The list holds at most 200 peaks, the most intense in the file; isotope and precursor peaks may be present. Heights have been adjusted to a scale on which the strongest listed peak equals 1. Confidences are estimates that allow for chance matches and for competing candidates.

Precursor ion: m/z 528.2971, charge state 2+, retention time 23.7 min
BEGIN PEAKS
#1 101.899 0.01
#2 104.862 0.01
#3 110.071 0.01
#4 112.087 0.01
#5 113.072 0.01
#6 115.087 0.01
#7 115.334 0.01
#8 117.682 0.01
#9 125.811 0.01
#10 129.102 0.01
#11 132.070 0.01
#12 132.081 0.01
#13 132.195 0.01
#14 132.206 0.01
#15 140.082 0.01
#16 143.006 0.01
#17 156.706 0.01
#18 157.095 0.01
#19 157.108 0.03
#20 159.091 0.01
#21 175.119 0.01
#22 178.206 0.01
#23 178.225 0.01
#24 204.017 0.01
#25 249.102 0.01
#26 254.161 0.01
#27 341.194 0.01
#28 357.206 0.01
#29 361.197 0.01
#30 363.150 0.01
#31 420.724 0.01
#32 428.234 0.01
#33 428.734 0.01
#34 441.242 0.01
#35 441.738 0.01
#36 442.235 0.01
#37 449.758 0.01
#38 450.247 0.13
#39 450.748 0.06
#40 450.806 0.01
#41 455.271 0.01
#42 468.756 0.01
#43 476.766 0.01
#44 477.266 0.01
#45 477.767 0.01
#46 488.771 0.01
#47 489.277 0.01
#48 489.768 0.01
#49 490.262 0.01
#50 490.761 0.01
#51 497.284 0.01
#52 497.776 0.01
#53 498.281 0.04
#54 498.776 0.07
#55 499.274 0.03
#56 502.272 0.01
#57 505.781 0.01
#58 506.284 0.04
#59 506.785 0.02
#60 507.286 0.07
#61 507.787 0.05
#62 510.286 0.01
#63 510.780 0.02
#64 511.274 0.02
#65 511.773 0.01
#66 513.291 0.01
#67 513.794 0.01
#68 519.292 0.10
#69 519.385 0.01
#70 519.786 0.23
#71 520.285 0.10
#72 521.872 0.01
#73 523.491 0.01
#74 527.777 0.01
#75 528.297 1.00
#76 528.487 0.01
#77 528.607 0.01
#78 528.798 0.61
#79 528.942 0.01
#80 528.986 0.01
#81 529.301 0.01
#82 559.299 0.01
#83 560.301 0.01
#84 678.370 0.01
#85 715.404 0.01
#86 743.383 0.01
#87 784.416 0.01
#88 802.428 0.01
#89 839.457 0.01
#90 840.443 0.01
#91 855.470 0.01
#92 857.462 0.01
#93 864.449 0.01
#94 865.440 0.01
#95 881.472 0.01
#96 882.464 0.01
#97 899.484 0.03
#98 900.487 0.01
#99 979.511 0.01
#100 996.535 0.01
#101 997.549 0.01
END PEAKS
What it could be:
  RPSRPTWR	very high, 98%
Modifications: none | Error: +1.1 ppm | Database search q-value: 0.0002 | Measured neutral mass: 1054.580 Da
Explained peaks: 528.297 prec²⁺; 528.798 prec²⁺+i; 519.786 prec-NH3²⁺; 450.247 y(7)²⁺; 519.292 prec-H2O²⁺; 520.285 prec-NH3²⁺+i; 450.748 y(7)²⁺+i; 899.484 y(7); 157.108 y(1)-H2O; 900.487 y(7)+i; 175.119 y(1); 559.299 y(4); 881.472 b(7); 441.738 y(7)-NH3²⁺; 441.242 b(7)²⁺; 882.464 y(7)-NH3; 864.449 b(7)-NH3; 529.301 prec²⁺+2i; 254.161 b(2); 442.235 y(7)-NH3²⁺+i; 112.087 Imm-R-NH3; 560.301 y(4)+i; 715.404 y(5); 361.197 y(2); 678.370 b(6)-NH3; 802.428 y(6); 341.194 b(3); 784.416 y(6)-H2O; 159.091 Imm-W

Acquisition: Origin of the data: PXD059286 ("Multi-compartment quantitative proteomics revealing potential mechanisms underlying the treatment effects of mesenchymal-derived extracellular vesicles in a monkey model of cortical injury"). Sample from Macaca mulatta. Digestion protease: trypsin. Spectra were acquired by HCD fragmentation; the instrument was Orbitrap Fusion Lumos.